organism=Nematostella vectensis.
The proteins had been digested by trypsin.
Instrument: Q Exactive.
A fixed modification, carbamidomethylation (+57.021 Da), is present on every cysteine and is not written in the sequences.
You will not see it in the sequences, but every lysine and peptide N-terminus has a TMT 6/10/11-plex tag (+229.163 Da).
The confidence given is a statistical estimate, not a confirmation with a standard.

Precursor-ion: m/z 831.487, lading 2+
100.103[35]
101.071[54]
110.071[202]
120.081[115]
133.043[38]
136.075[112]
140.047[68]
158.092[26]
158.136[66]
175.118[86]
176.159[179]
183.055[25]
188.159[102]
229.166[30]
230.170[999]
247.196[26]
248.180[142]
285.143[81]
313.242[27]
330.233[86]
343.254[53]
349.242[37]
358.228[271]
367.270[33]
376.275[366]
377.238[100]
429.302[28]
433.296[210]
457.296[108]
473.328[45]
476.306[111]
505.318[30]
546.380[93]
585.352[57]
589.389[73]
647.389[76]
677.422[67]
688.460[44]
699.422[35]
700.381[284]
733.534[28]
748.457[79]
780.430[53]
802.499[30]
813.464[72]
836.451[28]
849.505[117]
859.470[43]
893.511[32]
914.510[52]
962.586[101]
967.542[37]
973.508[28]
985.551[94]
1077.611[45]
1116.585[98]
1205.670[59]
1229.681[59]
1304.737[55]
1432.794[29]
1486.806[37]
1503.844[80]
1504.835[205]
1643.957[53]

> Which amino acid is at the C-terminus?
Lysine, symbol K.

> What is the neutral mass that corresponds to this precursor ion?
The value is 1660.959 Da, the product of (m/z − 1.00728) and 2.

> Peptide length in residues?
11 amino acid residues.

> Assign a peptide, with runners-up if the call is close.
{"QVQDITAMIGK": "99%"}

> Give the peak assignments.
[(230.17, "tag ion"), (376.28, "y1"), (700.38, "b4"), (358.23, "b1"), (433.30, "y2"), (849.51, "y6"), (457.30, "b2"), (962.59, "y7"), (1116.59, "b8"), (985.55, "b7"), (546.38, "y3"), (330.23, "a1"), (748.46, "y5"), (813.46, "b5"), (677.42, "y4"), (1229.68, "b9"), (1205.67, "y9"), (585.35, "b3"), (1304.74, "y10"), (101.07, "imm Q"), (914.51, "b6"), (1077.61, "y8"), (967.54, "b7-H2O"), (429.30, "a2")]

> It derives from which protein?
Uncharacterized protein (NEMVEDRAFT_v1g240697, A7RU23), residues 200 to 210.

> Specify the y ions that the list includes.
y1, y2, y3, y4, y5, y6, y7, y8, y9 and y10.

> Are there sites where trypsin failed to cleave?
No missed cleavages.

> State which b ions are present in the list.
b1, b2, b3, b4, b5, b6, b7, b8 and b9.